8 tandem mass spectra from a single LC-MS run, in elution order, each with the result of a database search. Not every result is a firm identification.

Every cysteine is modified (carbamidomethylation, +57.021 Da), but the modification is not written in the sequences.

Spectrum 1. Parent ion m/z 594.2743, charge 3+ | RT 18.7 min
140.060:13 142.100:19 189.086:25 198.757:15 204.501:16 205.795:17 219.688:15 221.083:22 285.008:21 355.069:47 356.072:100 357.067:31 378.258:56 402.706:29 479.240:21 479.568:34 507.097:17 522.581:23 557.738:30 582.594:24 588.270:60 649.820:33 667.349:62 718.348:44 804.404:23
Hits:
  SEEHNDK(+8)EHSSDK(+8)GR(+10) - 80%
  other - 20%
Annotated peaks:
140.060 13 none
142.100 19 none
189.086 25 a2
198.757 15 none
204.501 16 none
205.795 17 none
219.688 15 none
221.083 22 none
285.008 21 none
355.069 47 none
356.072 100 none
357.067 31 none
378.258 56 y3
402.706 29 y7^2
479.240 21 none
479.568 34 none
507.097 17 none
522.581 23 none
557.738 30 b9^2
582.594 24 none
588.270 60 precursor-H2O^3
649.820 33 y11^2
667.349 62 y6
718.348 44 y12^2
804.404 23 y7

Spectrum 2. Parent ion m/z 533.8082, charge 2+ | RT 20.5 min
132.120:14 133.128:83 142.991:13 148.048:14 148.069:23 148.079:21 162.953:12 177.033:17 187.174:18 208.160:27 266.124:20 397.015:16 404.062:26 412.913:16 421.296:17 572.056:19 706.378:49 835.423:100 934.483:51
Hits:
  K(+4)VEGAQNQGK(+4) - 90%
Modified residues: a SILAC label on K1 and a SILAC label on K10
Calculated mass: 1065.6018 Da
Precursor mass error: +0.0 ppm
Annotated peaks:
132.120 14 none
133.128 83 y1-H2O
142.991 13 none
148.048 14 none
148.069 23 none
148.079 21 none
162.953 12 none
177.033 17 none
187.174 18 none
208.160 27 y2
266.124 20 none
397.015 16 none
404.062 26 none
412.913 16 none
421.296 17 none
572.056 19 none
706.378 49 y7
835.423 100 y8
934.483 51 y9

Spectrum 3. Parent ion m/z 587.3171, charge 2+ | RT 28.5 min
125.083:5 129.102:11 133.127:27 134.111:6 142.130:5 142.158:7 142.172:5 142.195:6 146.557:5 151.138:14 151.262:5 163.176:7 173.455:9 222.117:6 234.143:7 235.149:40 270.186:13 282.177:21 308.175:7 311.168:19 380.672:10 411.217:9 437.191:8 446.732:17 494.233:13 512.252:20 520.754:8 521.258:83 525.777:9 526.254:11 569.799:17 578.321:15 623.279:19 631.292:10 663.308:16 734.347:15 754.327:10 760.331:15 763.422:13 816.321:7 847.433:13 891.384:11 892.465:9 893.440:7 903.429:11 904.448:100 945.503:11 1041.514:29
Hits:
  K(+4)HGLAHDEMK(+4) - 99%
Modified residues: a SILAC label on K1 and a SILAC label on K10
Calculated mass: 1172.6212 Da
Precursor mass error: -1.3 ppm
Annotated peaks:
125.083 5 none
129.102 11 none
133.127 27 y1-H2O
134.111 6 y1-NH3
142.130 5 none
142.158 7 none
142.172 5 none
142.195 6 none
146.557 5 none
151.138 14 y1
151.262 5 none
163.176 7 none
173.455 9 none
222.117 6 none
234.143 7 none
235.149 40 none
270.186 13 b2
282.177 21 y2
308.175 7 int. HGL
311.168 19 none
380.672 10 none
411.217 9 y3
437.191 8 none
446.732 17 b8^2
494.233 13 none
512.252 20 b9^2
520.754 8 none
521.258 83 y9^2
525.777 9 none
526.254 11 y4
569.799 17 none
578.321 15 precursor-H2O^2
623.279 19 none
631.292 10 none
663.308 16 y5
734.347 15 y6
754.327 10 none
760.331 15 none
763.422 13 b7
816.321 7 none
847.433 13 y7
891.384 11 none
892.465 9 b8
893.440 7 none
903.429 11 none
904.448 100 y8
945.503 11 none
1041.514 29 y9

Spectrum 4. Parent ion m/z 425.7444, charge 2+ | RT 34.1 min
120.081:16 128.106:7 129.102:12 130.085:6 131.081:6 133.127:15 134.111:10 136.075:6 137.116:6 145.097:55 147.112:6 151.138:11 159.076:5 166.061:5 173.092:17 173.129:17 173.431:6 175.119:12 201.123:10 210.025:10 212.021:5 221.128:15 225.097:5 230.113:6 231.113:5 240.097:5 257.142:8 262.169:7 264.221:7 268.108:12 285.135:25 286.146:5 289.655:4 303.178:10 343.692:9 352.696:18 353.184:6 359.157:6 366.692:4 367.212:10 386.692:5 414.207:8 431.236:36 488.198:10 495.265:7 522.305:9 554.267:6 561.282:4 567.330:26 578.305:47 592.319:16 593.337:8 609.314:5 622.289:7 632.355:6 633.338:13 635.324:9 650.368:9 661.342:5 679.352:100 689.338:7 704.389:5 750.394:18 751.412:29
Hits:
  VTQEEIK(+4) - 99%
Modified residues: a SILAC label on K7
Calculated mass: 849.4746 Da
Precursor mass error: -0.4 ppm
Annotated peaks:
120.081 16 none
128.106 7 none
129.102 12 none
130.085 6 none
131.081 6 none
133.127 15 y1-H2O
134.111 10 y1-NH3
136.075 6 none
137.116 6 none
145.097 55 none
147.112 6 none
151.138 11 y1
159.076 5 none
166.061 5 none
173.092 17 none
173.129 17 a2
173.431 6 none
175.119 12 none
201.123 10 b2
210.025 10 none
212.021 5 none
221.128 15 none
225.097 5 none
230.113 6 none
231.113 5 none
240.097 5 none
257.142 8 none
262.169 7 none
264.221 7 y2
268.108 12 none
285.135 25 none
286.146 5 none
289.655 4 none
303.178 10 none
343.692 9 none
352.696 18 none
353.184 6 none
359.157 6 none
366.692 4 none
367.212 10 none
386.692 5 none
414.207 8 none
431.236 36 none
488.198 10 none
495.265 7 none
522.305 9 y4
554.267 6 none
561.282 4 none
567.330 26 none
578.305 47 none
592.319 16 none
593.337 8 none
609.314 5 none
622.289 7 none
632.355 6 y5-H2O
633.338 13 y5-NH3
635.324 9 none
650.368 9 y5
661.342 5 none
679.352 100 none
689.338 7 none
704.389 5 none
750.394 18 none
751.412 29 y6

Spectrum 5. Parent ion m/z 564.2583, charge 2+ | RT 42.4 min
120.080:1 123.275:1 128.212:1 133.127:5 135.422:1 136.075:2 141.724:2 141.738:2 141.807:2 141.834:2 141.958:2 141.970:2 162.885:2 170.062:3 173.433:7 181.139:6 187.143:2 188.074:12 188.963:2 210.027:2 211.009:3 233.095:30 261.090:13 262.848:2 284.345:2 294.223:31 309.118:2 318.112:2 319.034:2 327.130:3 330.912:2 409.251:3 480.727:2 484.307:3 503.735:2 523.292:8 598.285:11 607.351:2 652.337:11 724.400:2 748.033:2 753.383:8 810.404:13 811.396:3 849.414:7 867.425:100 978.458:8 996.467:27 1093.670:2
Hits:
  MEGGTENDLR(+6) - 99%
Modified residues: a heavy SILAC label on R10
Calculated mass: 1126.5020 Da
Precursor mass error: +0.0 ppm
Annotated peaks:
120.080 1 none
123.275 1 none
128.212 1 none
133.127 5 none
135.422 1 none
136.075 2 none
141.724 2 none
141.738 2 none
141.807 2 none
141.834 2 none
141.958 2 none
141.970 2 none
162.885 2 none
170.062 3 none
173.433 7 none
181.139 6 y1
187.143 2 none
188.074 12 none
188.963 2 none
210.027 2 none
211.009 3 none
233.095 30 a2
261.090 13 b2
262.848 2 none
284.345 2 none
294.223 31 y2
309.118 2 none
318.112 2 b3
319.034 2 none
327.130 3 none
330.912 2 none
409.251 3 y3
480.727 2 none
484.307 3 none
503.735 2 none
523.292 8 y4
598.285 11 none
607.351 2 none
652.337 11 y5
724.400 2 none
748.033 2 none
753.383 8 y6
810.404 13 y7
811.396 3 none
849.414 7 y8-H2O
867.425 100 y8
978.458 8 y9-H2O
996.467 27 y9
1093.670 2 none

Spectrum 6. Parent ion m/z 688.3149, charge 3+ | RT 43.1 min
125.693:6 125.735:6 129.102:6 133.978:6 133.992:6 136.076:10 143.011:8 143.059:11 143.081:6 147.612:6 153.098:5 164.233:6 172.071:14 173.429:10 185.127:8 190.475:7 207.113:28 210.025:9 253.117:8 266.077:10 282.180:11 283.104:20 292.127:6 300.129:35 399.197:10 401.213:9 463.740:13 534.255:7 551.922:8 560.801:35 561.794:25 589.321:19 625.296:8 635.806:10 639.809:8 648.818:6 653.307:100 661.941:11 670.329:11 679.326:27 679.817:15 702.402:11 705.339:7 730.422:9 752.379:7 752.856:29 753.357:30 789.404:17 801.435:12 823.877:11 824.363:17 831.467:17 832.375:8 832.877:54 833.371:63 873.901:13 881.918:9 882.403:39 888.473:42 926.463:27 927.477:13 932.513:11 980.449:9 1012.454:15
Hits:
  NGQVCFSTQDHK(+8)PCNPR(+10) - 99%
Modified residues: a heavy SILAC label on K12 and a heavy SILAC label on R17
Calculated mass: 2061.9228 Da
Precursor mass error: +0.0 ppm
Annotated peaks:
125.693 6 none
125.735 6 none
129.102 6 none
133.978 6 none
133.992 6 none
136.076 10 none
143.011 8 none
143.059 11 none
143.081 6 none
147.612 6 none
153.098 5 none
164.233 6 none
172.071 14 b2
173.429 10 none
185.127 8 y1
190.475 7 none
207.113 28 none
210.025 9 none
253.117 8 none
266.077 10 none
282.180 11 y2
283.104 20 b3-NH3
292.127 6 none
300.129 35 b3
399.197 10 b4
401.213 9 none
463.740 13 y7^2
534.255 7 none
551.922 8 none
560.801 35 none
561.794 25 none
589.321 19 none
625.296 8 none
635.806 10 y10^2
639.809 8 none
648.818 6 none
653.307 100 y5
661.941 11 none
670.329 11 none
679.326 27 y11^2
679.817 15 none
702.402 11 none
705.339 7 none
730.422 9 none
752.379 7 none
752.856 29 y12^2
753.357 30 y12^2 M+1
789.404 17 y6
801.435 12 none
823.877 11 y13-H2O^2
824.363 17 y13-NH3^2
831.467 17 none
832.375 8 none
832.877 54 y13^2
833.371 63 none
873.901 13 y14-NH3^2
881.918 9 none
882.403 39 y14^2
888.473 42 none
926.463 27 y7
927.477 13 none
932.513 11 none
980.449 9 none
1012.454 15 none

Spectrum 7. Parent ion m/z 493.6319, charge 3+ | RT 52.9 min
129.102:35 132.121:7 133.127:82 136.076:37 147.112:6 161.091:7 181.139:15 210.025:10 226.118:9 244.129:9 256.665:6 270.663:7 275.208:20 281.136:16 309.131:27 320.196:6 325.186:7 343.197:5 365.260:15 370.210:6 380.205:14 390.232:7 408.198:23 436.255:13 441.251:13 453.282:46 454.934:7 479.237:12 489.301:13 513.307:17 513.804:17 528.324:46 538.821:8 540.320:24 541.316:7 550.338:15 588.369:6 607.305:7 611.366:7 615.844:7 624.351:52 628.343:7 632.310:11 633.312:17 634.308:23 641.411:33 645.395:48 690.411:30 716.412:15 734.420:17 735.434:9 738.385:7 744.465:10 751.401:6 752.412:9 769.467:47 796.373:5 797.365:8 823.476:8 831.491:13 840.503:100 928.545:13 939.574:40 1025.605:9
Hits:
  VK(+4)GGGHVAQIYAIR(+6) - 99%
Modified residues: a SILAC label on K2 and a heavy SILAC label on R14
Calculated mass: 1477.8763 Da
Precursor mass error: -1.6 ppm
Annotated peaks:
129.102 35 none
132.121 7 none
133.127 82 none
136.076 37 Imm-Y
147.112 6 none
161.091 7 none
181.139 15 y1
210.025 10 none
226.118 9 none
244.129 9 none
256.665 6 none
270.663 7 b6^2
275.208 20 none
281.136 16 none
309.131 27 int. GGGH
320.196 6 b7^2
325.186 7 none
343.197 5 none
365.260 15 y3
370.210 6 none
380.205 14 none
390.232 7 none
408.198 23 none
436.255 13 none
441.251 13 none
453.282 46 none
454.934 7 none
479.237 12 none
489.301 13 none
513.307 17 none
513.804 17 none
528.324 46 y4
538.821 8 y9^2
540.320 24 b6
541.316 7 none
550.338 15 none
588.369 6 none
607.305 7 none
611.366 7 none
615.844 7 y12-NH3^2
624.351 52 y12^2
628.343 7 none
632.310 11 none
633.312 17 none
634.308 23 none
641.411 33 y5
645.395 48 none
690.411 30 y13^2
716.412 15 none
734.420 17 none
735.434 9 none
738.385 7 none
744.465 10 none
751.401 6 none
752.412 9 none
769.467 47 y6
796.373 5 none
797.365 8 none
823.476 8 y7-NH3
831.491 13 none
840.503 100 y7
928.545 13 none
939.574 40 y8
1025.605 9 none

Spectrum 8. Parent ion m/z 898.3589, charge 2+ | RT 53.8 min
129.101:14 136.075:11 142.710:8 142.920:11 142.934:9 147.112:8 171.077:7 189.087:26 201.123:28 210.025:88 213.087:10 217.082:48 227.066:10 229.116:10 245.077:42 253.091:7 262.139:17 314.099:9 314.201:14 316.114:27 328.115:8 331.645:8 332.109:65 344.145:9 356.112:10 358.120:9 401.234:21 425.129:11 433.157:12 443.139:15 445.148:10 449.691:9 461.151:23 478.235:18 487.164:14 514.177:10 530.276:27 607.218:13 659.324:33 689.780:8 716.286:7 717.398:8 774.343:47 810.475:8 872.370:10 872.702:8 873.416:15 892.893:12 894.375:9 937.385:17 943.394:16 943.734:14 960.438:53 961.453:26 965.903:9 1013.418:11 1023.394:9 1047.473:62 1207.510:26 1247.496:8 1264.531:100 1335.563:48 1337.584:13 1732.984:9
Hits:
  SEDEAGCSSVDEESYK(+4) - 99%
Modified residues: a SILAC label on K16
Calculated mass: 1794.7040 Da
Precursor mass error: -0.4 ppm
Annotated peaks:
129.101 14 none
136.075 11 Imm-Y
142.710 8 none
142.920 11 none
142.934 9 none
147.112 8 none
171.077 7 none
189.087 26 a2
201.123 28 none
210.025 88 none
213.087 10 none
217.082 48 b2
227.066 10 int. ED-H2O
229.116 10 none
245.077 42 int. ED
253.091 7 none
262.139 17 none
314.099 9 b3-H2O
314.201 14 y2
316.114 27 int. DEA
328.115 8 none
331.645 8 none
332.109 65 b3
344.145 9 int. VDE
356.112 10 none
358.120 9 none
401.234 21 y3
425.129 11 none
433.157 12 a4
443.139 15 b4-H2O
445.148 10 none
449.691 9 none
461.151 23 b4
478.235 18 none
487.164 14 none
514.177 10 b5-H2O
530.276 27 y4
607.218 13 none
659.324 33 y5
689.780 8 none
716.286 7 none
717.398 8 none
774.343 47 y6
810.475 8 none
872.370 10 none
872.702 8 none
873.416 15 y7
892.893 12 none
894.375 9 none
937.385 17 none
943.394 16 none
943.734 14 none
960.438 53 y8
961.453 26 none
965.903 9 none
1013.418 11 none
1023.394 9 none
1047.473 62 y9
1207.510 26 y10
1247.496 8 y11-NH3
1264.531 100 y11
1335.563 48 y12
1337.584 13 none
1732.984 9 none

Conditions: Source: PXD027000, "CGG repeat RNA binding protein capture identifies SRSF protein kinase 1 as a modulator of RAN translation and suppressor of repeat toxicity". The sample analysed here came from Homo sapiens. Digestion enzyme: trypsin. Acquisition: HCD on Orbitrap Fusion.